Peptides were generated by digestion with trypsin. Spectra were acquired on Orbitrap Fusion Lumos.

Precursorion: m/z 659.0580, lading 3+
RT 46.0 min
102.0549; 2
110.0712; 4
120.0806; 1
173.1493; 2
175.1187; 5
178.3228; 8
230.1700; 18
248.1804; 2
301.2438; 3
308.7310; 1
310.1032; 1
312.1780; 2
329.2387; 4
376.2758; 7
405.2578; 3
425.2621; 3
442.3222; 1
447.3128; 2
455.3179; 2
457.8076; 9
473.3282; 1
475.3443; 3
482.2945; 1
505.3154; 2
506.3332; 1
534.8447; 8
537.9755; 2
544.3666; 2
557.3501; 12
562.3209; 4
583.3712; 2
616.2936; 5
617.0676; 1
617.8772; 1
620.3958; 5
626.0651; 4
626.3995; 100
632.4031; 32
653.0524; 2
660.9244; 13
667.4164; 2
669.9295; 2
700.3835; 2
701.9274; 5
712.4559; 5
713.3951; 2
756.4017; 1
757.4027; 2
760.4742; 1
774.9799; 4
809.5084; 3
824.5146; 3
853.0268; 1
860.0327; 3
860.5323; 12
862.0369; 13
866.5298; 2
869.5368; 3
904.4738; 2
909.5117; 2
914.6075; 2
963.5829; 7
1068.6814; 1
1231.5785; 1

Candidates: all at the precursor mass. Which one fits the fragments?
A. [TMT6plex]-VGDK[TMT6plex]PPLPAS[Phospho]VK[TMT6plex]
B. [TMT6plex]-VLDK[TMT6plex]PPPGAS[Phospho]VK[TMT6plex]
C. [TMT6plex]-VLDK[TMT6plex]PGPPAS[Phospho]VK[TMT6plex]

C, peptide [TMT6plex]-VLDK[TMT6plex]PGPPAS[Phospho]VK[TMT6plex]. b and y ions matched: 5 for A, 9 for B and 12 for C.

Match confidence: very strong
Fragment matches: 376.2758 y1; 475.3443 y2; 329.2387 b1; 442.3222 b2; 557.3501 b3; 914.6075 b4; 457.8076 b4^2; 506.3332 b5^2; 1068.6814 b6; 534.8447 b6^2; 583.3712 b7^2; 667.4164 b9^2; 544.3666 y3-H3PO4; 712.4559 y5-H3PO4; 809.5084 y6-H3PO4; 405.2578 y6-H3PO4^2; 866.5298 y7-H3PO4; 963.5829 y8-H3PO4; 482.2945 y8-H3PO4^2; 660.9244 y9-H3PO4^2; 774.9799 y11-H3PO4^2; 701.9274 b10-H3PO4^2; 301.2438 a1; 626.3995 prec-H3PO4^3; 653.0524 prec-H2O^3; 455.3179 internal-K[TMT6plex]P; 230.1700 cleaved tag